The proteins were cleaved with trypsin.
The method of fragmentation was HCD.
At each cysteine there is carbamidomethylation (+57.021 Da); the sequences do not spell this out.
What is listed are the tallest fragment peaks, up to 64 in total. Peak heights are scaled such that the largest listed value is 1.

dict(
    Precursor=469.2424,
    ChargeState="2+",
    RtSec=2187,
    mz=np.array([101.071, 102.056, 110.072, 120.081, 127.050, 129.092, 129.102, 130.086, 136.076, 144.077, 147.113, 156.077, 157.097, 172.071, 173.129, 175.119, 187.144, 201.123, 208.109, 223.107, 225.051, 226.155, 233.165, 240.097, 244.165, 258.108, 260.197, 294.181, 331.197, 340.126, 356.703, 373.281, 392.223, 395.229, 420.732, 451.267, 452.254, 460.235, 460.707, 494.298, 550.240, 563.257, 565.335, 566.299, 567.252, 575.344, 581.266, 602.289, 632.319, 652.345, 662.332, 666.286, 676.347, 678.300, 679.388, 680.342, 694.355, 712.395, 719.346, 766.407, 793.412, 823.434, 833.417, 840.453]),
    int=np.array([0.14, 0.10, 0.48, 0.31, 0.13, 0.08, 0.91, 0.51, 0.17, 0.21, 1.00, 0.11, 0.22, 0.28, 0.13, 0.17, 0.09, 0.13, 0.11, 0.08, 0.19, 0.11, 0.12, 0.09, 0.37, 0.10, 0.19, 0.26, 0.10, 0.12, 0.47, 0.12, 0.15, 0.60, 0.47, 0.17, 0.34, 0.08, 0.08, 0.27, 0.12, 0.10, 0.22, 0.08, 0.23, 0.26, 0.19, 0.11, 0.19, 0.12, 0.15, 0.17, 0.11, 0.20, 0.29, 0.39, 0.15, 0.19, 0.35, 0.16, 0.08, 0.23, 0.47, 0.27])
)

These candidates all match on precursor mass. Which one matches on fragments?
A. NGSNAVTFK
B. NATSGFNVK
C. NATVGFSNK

The answer is A. Matched ions (b and y): 8 for A, 2 for B and 2 for C.

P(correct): 99%
Peaks accounted for:
147.113	y1
129.102	y1-H2O
395.229	y3
130.086	y1-NH3
120.081	Imm-F
172.071	b2
494.298	y4
294.181	y2
823.434	y8
565.335	y5
144.077	a2
766.407	y7
460.235	precursor-H2O^2+